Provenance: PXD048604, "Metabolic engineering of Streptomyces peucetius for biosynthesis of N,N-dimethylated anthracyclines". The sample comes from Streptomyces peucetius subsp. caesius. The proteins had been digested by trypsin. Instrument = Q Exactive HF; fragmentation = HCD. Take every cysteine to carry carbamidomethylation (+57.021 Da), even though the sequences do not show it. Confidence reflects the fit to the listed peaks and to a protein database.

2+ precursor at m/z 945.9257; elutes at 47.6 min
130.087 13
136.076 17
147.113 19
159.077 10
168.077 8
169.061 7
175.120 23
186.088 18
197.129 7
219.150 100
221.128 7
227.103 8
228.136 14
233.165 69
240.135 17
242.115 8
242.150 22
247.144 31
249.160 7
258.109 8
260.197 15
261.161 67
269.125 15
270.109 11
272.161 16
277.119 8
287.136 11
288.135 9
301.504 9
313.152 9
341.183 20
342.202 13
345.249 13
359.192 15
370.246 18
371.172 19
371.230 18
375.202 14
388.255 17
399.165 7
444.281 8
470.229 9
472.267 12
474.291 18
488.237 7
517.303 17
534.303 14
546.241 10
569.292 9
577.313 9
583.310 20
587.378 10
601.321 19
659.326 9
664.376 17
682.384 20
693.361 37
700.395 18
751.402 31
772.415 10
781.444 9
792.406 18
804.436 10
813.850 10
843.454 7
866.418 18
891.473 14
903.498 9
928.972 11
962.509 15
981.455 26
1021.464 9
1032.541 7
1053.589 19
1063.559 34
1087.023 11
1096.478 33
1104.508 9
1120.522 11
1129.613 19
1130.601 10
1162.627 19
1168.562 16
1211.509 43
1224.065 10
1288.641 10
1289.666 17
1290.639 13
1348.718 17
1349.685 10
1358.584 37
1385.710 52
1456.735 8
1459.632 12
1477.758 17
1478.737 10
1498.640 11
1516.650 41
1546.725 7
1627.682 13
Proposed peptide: FVQGTFDDDDSFEQLK
ID confidence: very high, 99%
Mods: none | Formula: C84H119N19O31 | Monoisotopic mass: 1889.8319 Da | Share of listed intensity explained: 33% | Bond coverage: 14 of 15 | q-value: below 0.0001 | Order taken from the database: F1-V2
Fragment ions:
130.087	y1-NH3
147.113	y1
219.150	a2
247.144	b2
260.197	y2
269.125	int. QGT-H2O
287.136	int. QGT
371.230	y3-NH3
375.202	b3
388.255	y3
517.303	y4
664.376	y5
751.402	y6
813.850	y14-H2O^2
866.418	y7
981.455	y8
1096.478	y9
1211.509	y10
1358.584	y11
1459.632	y12
1498.640	y13-H2O
1516.650	y13
1627.682	y14-NH3
Probably co-isolated: KQIIDEFGTKEGDTGSPEVQVAMLSR (3+), giving y1 175.120, b3 370.246, y5 577.313, b9 1032.541, y10 1129.613